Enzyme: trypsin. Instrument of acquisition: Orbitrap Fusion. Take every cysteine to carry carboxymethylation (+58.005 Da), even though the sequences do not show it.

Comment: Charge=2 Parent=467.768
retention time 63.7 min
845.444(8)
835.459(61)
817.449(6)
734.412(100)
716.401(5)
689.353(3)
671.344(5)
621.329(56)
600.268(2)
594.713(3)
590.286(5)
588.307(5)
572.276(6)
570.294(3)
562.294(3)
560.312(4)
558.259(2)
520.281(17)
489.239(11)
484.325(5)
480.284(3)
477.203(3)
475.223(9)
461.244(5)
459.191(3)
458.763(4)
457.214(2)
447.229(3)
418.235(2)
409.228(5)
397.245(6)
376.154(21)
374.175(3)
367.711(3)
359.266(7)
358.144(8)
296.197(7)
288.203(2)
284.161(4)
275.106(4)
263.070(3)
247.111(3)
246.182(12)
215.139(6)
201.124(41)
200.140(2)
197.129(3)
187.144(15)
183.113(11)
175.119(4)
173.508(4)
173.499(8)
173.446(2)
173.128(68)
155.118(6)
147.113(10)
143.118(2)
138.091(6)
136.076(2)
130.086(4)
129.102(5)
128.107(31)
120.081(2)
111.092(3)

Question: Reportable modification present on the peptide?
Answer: No.

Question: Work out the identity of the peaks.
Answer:
129.10	y1-H2O
130.09	y1-NH3
147.11	y1
173.13	a2
183.11	b2-H2O
187.14	internal TL-CO
197.13	internal TL-H2O
201.12	b2
215.14	internal TL
246.18	y2
247.11	internal CL-CO
263.07	internal TC
275.11	internal CL
296.20	b3-H2O
358.14	internal LTC-H2O
359.27	y3
367.71	y6^2
374.18	internal CLV
376.15	internal LTC
397.25	b4-H2O
409.23	y7-H2O^2
418.24	y7^2
458.76	precursor-H2O^2
475.22	internal TCLV
477.20	internal TLTC
489.24	internal LTCL
520.28	y4
558.26	b5-H2O
621.33	y5
671.34	b6-H2O
689.35	b6
716.40	y6-H2O
734.41	y6
817.45	y7-H2O
835.46	y7

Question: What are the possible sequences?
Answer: VTLTCLVK
ID confidence: very high

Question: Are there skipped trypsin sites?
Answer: None.

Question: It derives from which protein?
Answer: Ig-like domain-containing protein (A0A286ZJL9), residues 413 to 420 (shared; other genes: 9).

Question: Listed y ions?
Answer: y1, y2, y3, y4, y5, y6 and y7.